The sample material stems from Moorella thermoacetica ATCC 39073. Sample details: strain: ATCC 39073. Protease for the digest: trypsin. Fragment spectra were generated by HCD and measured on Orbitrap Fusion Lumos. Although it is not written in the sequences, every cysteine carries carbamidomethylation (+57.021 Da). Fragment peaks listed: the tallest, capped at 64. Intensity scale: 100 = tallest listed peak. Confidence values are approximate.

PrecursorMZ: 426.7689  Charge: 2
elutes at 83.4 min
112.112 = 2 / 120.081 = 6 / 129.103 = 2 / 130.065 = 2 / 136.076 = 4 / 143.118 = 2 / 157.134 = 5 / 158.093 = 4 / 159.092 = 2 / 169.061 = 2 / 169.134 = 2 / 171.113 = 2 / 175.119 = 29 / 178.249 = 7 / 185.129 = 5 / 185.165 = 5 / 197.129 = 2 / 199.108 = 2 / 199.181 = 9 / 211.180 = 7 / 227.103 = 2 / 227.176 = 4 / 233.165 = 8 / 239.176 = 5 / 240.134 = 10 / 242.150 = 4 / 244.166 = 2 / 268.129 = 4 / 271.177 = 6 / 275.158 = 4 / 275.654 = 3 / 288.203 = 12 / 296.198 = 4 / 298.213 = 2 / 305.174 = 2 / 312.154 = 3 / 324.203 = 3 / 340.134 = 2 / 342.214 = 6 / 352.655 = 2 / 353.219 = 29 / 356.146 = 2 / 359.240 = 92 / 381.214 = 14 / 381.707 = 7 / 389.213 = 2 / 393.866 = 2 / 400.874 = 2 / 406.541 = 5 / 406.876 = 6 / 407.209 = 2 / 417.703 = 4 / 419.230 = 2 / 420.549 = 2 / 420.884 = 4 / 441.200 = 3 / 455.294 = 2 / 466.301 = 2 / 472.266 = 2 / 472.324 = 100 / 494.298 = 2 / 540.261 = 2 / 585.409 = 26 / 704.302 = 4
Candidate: [-17.0265]-QGVIIALR
Confidence: confident
Other contenders: -
Theoretical neutral mass: 851.5229 Da
Precursor mass error: +0.4 ppm
Explained intensity: 72%
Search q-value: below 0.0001
Assigned peaks:
y1	175.119
y2	288.203
y3	359.240
y4	472.324
y5	585.409
b2	169.061
b3	268.129
b4	381.214
b5	494.298
y1-NH3	158.093
y2-NH3	271.177
y3-NH3	342.214
y4-NH3	455.294
a3	240.134
a4	353.219
a5	466.301
int(IA-CO)	157.134
int(IA)	185.129
int(II-CO)	199.181
int(II)	227.176
int(IIA)	298.213